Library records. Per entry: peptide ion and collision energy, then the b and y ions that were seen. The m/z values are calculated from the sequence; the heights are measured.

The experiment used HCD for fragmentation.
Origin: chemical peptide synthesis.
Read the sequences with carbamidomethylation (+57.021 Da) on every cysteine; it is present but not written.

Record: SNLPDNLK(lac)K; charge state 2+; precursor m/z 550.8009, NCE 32
[147.113,1742] [y1]
[202.082,10000] [b2]
[315.166,1139] [b3]
[347.229,2507] [y2]
[393.721,1658] [y6++]
[412.219,278] [b4]
[450.263,199] [y7++]
[460.313,68] [y3]
[527.246,95] [b5]
[574.356,494] [y4]
[689.383,1087] [y5]
[754.373,163] [b7]
[786.436,6816] [y6]
[899.520,648] [y7]
[954.489,15] [b8]
[1013.563,38] [y8]

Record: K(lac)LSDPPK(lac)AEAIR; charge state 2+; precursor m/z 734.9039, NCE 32
[175.119,5708] [y1]
[314.207,2397] [b2]
[359.240,353] [y3]
[380.222,51] [y6++]
[401.239,1046] [b3]
[428.748,131] [y7++]
[477.274,4285] [y8++]
[516.266,1438] [b4]
[559.320,420] [y5]
[578.304,38] [y10++]
[613.319,753] [b5]
[856.489,520] [y7]
[910.488,45] [b7]
[953.541,10000] [y8]
[1068.568,1035] [y9]
[1155.600,2494] [y10]
[1268.684,114] [y11]

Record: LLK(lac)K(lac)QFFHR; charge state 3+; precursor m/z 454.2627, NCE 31
[156.593,443] [y2++]
[175.119,6084] [y1]
[227.175,1855] [b2]
[230.127,578] [y3++]
[303.661,353] [y4++]
[312.178,5171] [y2]
[314.207,3167] [b4++]
[367.690,84] [y5++]
[378.237,338] [b5++]
[427.292,2041] [b3]
[451.771,54] [b6++]
[459.246,5728] [y3]
[467.748,2839] [y6++]
[567.806,10000] [y7++]
[606.315,5088] [y4]
[624.348,4041] [y8++]
[627.408,291] [b4]
[734.373,5410] [y5]
[755.466,498] [b5]
[902.535,127] [b6]
[934.489,4236] [y6]
[1134.605,167] [y7]

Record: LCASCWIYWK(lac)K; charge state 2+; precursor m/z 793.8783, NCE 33
[147.113,10000] [y1]
[347.229,9043] [y2]
[533.308,5361] [y3]
[696.372,9473] [y4]
[737.336,1740] [y10++]
[809.456,2849] [y5]
[995.535,2942] [y6]